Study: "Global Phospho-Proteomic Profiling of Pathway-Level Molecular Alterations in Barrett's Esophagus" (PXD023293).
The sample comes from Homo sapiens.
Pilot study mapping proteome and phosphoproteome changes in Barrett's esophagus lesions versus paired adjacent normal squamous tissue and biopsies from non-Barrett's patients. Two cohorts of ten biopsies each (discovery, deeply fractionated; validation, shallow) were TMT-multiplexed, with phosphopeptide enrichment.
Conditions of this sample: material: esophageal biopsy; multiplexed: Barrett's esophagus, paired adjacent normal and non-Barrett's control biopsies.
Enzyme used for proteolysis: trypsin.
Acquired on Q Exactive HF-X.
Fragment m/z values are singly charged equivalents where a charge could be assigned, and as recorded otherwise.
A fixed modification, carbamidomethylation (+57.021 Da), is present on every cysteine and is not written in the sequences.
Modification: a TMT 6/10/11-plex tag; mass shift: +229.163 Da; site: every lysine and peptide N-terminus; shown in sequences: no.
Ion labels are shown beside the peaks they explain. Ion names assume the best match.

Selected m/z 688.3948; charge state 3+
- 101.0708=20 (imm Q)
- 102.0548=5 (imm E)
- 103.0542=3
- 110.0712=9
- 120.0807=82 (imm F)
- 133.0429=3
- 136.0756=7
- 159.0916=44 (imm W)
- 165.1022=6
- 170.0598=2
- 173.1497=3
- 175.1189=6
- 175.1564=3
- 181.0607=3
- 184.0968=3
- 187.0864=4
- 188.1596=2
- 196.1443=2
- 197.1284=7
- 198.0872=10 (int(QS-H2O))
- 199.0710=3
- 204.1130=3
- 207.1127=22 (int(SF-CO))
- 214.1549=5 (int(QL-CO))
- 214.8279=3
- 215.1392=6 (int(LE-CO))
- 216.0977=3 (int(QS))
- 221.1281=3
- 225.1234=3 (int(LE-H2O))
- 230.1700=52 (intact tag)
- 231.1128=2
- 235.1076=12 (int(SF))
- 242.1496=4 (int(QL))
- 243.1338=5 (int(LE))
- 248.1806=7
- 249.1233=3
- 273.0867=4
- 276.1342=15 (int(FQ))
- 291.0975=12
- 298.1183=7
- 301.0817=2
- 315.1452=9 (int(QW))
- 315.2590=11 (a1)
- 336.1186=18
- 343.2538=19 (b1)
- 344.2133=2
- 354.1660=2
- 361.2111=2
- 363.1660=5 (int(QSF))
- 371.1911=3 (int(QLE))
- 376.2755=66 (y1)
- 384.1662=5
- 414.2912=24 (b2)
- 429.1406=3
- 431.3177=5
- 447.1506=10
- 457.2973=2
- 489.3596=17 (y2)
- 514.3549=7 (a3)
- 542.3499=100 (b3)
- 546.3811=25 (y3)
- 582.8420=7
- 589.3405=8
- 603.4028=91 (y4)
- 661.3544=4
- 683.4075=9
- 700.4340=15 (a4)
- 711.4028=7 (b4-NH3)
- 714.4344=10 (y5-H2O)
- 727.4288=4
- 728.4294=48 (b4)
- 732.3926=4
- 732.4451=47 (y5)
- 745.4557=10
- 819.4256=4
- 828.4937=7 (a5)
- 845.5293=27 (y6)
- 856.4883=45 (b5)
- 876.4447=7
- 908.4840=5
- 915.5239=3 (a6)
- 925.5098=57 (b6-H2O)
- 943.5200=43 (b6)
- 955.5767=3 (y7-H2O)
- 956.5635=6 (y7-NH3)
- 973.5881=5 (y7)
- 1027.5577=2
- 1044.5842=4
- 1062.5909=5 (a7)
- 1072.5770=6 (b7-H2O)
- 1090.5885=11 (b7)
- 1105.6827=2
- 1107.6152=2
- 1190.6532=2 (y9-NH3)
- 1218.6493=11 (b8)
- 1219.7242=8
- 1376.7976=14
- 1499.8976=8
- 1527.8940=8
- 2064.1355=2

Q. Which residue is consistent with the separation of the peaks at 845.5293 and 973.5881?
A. Measured gap 128.0588 versus residue mass 128.0586: a match to glutamine (Q).

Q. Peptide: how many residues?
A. 14 amino acid residues.

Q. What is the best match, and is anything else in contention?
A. IAQWQSFQLEGGLK (confidence 99%)

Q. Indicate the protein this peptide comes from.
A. Alpha-2-macroglobulin (A2M, P01023), residues 175 to 188.